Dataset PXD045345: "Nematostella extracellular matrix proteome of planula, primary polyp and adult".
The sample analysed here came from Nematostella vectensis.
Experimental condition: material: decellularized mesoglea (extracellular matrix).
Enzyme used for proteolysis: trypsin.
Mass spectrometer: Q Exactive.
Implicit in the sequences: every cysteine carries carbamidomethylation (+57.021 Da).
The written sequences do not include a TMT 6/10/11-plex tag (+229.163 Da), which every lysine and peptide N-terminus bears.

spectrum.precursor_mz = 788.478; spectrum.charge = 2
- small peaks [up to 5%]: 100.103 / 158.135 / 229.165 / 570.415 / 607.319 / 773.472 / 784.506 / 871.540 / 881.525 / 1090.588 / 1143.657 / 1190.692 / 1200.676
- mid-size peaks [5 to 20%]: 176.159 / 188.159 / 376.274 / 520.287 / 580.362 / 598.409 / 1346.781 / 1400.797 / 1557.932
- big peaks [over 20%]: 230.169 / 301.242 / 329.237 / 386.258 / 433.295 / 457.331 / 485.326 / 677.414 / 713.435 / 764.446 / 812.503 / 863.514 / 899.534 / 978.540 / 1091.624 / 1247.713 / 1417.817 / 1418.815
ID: VGVIDVSPFGK
ID confidence: 0.99
Intensity explained: 84%; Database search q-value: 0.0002; Protein: Dimethylglycine dehydrogenase, mitochondrial (NEMVEDRAFT_v1g243380, A7S7H8); Location: 531-541; Precursor neutral mass: 1574.941 Da; Residues the ladder does not order: none
Marked peaks:
  376.274 y1
  433.295 y2
  580.362 y3
  677.414 y4
  764.446 y5
  863.514 y6
  978.540 y7
  1091.624 y8
  1190.692 y9
  1247.713 y10
  329.237 b1
  386.258 b2
  485.326 b3
  598.409 b4
  713.435 b5
  812.503 b6
  899.534 b7
  1143.657 b9
  1200.676 b10
  881.525 b7-H2O
  301.242 a1
  457.331 a3
  570.415 a4
  784.506 a6
  871.540 a7
  230.169 whole tag